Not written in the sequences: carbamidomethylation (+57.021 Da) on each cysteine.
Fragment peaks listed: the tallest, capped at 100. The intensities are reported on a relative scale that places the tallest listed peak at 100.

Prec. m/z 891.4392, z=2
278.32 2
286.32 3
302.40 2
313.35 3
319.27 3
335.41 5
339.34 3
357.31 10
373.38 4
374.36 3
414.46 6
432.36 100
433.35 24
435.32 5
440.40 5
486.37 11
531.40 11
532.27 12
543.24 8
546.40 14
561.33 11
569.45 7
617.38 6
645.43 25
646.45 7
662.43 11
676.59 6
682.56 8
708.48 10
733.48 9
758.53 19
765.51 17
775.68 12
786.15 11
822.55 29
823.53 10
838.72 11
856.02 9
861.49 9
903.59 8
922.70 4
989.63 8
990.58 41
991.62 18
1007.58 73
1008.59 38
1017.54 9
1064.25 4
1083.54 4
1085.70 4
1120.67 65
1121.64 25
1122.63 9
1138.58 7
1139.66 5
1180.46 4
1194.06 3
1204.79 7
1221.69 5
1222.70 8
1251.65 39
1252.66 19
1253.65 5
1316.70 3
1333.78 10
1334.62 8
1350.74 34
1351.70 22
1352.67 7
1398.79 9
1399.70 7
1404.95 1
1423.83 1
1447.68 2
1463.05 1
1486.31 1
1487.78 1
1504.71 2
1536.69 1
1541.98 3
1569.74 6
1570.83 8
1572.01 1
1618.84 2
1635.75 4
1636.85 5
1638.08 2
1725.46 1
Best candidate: unidentified

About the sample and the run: Peptides were produced with trypsin as the protease. The instrument used was LTQ Orbitrap Velos. MS2 resolution: low (0.5 m/z tolerance).